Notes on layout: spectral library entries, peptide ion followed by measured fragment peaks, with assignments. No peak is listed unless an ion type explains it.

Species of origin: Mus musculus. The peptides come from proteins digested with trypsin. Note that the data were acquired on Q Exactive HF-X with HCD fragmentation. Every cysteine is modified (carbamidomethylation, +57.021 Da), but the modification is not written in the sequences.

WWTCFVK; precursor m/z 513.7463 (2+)
120.081 Th, 26 F immonium
129.103 Th, 20 y1-H2O
130.086 Th, 18 y1-NH3
133.043 Th, 5 C(cam) immonium
147.113 Th, 32 y1
159.092 Th, 100 W immonium
246.182 Th, 13 y2
345.171 Th, 16 a2
373.168 Th, 4 b2
393.251 Th, 13 y3
409.154 Th, 15 internal-TCF
505.229 Th, 7 precursor-NH3^2
553.280 Th, 14 y4
654.327 Th, 65 y5
822.396 Th, 4 y6-H2O
840.407 Th, 44 y6
Match probability: 99%

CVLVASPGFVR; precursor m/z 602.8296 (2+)
120.081 Th, 13 F immonium
133.043 Th, 11 a1
175.119 Th, 12 y1
185.093 Th, 6 internal-SP
185.165 Th, 11 internal-VL-CO
213.161 Th, 9 internal-VL
232.112 Th, 100 a2
258.146 Th, 4 internal-VAS
260.106 Th, 75 b2
345.195 Th, 4 a3
355.181 Th, 3 b3-H2O
373.190 Th, 47 b3
472.258 Th, 5 b4
558.301 Th, 4 y5-NH3
575.332 Th, 17 y5
662.363 Th, 27 y6
733.399 Th, 69 y7
832.468 Th, 57 y8
945.553 Th, 77 y9
Match probability: 99%

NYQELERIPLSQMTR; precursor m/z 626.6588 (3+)
101.072 Th, 49 Q immonium
102.055 Th, 18 E immonium
104.053 Th, 32 M immonium
136.076 Th, 47 Y immonium
250.119 Th, 73 a2
615.837 Th, 18 y10^2
622.299 Th, 20 y5
672.380 Th, 28 y11^2
736.897 Th, 64 y12^2
792.417 Th, 36 y13-NH3^2
800.929 Th, 100 y13^2
832.436 Th, 38 y7
882.455 Th, 55 y14^2
Match probability: 99%